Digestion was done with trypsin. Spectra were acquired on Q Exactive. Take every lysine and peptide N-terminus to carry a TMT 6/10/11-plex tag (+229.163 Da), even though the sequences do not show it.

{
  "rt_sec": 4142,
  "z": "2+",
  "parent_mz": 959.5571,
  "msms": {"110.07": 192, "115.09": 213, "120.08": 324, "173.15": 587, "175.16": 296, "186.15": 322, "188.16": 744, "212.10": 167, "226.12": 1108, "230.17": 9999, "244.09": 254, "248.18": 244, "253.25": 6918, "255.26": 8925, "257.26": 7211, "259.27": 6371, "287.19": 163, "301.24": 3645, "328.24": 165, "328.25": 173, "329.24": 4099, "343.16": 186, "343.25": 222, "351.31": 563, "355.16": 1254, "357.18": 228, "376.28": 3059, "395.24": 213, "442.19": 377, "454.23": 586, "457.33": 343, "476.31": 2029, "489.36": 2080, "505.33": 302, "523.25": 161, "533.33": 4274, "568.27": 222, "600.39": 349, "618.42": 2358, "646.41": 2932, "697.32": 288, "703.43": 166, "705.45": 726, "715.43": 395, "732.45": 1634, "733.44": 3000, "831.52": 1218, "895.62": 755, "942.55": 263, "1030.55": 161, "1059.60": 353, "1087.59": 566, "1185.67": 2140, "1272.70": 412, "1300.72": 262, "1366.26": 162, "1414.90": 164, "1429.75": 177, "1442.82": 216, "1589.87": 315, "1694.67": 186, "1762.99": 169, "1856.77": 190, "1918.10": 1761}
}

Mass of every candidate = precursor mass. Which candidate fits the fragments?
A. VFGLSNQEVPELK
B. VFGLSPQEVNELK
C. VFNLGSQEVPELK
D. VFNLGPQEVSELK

Answer: B, VFGLSPQEVNELK. Totals of matched b and y ions: 13 for A, 16 for B, 9 for C and 9 for D.

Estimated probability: 99%
Ion assignments:
120.08: Imm-F
230.17: intact tag
301.24: a(1)
329.24: b(1)
343.16: EVN internal
355.16: PQE internal
357.18: QEV internal
376.28: y(1)
442.19: SPQE internal
454.23: PQEV internal
476.31: b(2)
489.36: y(2)
505.33: a(3)
533.33: b(3)
568.27: PQEVN internal
600.39: y(3)-H2O
618.42: a(4)
646.41: b(4)
697.32: PQEVNE internal
705.45: a(5)
715.43: b(5)-H2O
732.45: y(4)
733.44: b(5)
831.52: y(5)
942.55: y(6)-H2O
1059.60: a(8)
1087.59: b(8)
1185.67: y(8)
1272.70: y(9)
1300.72: b(10)
1429.75: b(11)
1442.82: y(11)
1589.87: y(12)
1918.10: precursor